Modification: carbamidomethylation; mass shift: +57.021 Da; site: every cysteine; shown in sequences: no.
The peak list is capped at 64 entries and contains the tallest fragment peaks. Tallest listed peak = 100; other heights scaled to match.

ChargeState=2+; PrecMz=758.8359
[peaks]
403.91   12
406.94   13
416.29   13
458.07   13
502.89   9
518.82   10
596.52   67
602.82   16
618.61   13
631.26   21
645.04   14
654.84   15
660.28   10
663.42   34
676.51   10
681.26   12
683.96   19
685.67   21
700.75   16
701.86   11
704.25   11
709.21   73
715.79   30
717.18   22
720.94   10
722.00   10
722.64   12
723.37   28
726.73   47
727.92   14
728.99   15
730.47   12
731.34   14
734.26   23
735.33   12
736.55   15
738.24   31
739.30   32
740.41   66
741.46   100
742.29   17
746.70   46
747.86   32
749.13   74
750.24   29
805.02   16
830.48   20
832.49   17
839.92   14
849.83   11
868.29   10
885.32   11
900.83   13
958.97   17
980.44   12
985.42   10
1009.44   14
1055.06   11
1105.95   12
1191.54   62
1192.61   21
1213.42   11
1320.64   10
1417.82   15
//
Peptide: VPEPEEEEDSTQK
Chance of being right: 0.90
Precursor mass error: -0.3 ppm
Bonds covered: 4 of 12
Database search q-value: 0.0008
Source protein: NADPH--cytochrome P450 reductase (KP509_21G089000, A0A8T2SCW7)
Observed mass: 1515.657 Da
Assigned peaks: 1191.54 y10, 596.52 y10^2, 1320.64 y11, 1417.82 y12, 709.21 y12^2, 681.26 b6, 663.42 b6-H2O, 1192.61 y10 iso1

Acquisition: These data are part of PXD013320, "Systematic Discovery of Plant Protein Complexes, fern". The sample comes from Ceratopteris richardii. Sample conditions: run type: fraction series; material: frond extract; extract: native extract, size exclusion chromatography. Digestion enzyme: trypsin. Run on Orbitrap Fusion. Fragment tolerance: 0.5 m/z.